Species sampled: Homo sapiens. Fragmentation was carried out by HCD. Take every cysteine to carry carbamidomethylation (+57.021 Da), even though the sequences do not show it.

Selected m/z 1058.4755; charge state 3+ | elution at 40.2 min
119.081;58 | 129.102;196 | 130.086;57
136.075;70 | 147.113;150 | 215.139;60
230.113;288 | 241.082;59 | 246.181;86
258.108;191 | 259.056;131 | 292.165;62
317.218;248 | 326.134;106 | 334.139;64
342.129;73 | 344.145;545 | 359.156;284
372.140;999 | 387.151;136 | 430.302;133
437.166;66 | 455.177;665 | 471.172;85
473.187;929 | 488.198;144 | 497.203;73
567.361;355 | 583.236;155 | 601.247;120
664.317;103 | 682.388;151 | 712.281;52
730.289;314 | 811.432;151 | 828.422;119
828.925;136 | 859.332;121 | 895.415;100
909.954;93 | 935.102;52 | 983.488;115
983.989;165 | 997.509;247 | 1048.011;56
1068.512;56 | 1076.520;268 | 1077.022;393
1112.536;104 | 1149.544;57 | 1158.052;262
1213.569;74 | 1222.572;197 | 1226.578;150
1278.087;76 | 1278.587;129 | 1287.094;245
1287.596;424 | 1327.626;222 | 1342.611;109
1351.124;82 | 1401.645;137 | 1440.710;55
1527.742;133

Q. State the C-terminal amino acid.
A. Residue: lysine (K).

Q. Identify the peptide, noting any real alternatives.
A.
- [Acetyl]-DDITNEEYGEFYKSLTNDWEDHLAVK (99%)

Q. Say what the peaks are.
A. 129.10: y1-H2O, 130.09: y1-NH3, 136.08: Imm-Y, 147.11: y1, 215.14: int. IT, 246.18: y2, 292.17: int. YK, 317.22: y3, 334.14: int. GEF, 430.30: y4, 497.20: int. YGEF, 567.36: y5, 583.24: b5-H2O, 601.25: b5, 664.32: y11++, 682.39: y6, 712.28: b6-H2O, 730.29: b6, 811.43: y7, 828.42: y14++, 828.93: y14++ isotope, 859.33: b7, 909.95: y15++, 983.49: y16++, 983.99: y16++ isotope, 997.51: y8, 1048.01: y17++, 1076.52: y18++, 1077.02: y18++ isotope, 1112.54: y9, 1149.54: y19-NH3++, 1158.05: y19++, 1213.57: y20-H2O++, 1222.57: y20++, 1226.58: y10, 1278.09: y21-H2O++, 1278.59: y21-NH3++, 1287.09: y21++, 1287.60: y21++ isotope, 1327.63: y11, 1440.71: y12, 1527.74: y13

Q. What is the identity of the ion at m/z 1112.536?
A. It is y9 at m/z 1112.536: the last 9 residues (DWEDHLAVK), charge 1+.

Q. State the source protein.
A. Heat shock protein HSP 90-alpha (HSP90AA1, P07900), residues 302 to 327.

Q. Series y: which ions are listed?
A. y1, y2, y3, y4, y5, y6, y7, y8, y9, y10, y11, y12, y13, y14, y15, y16, y17, y18, y19, y20 and y21.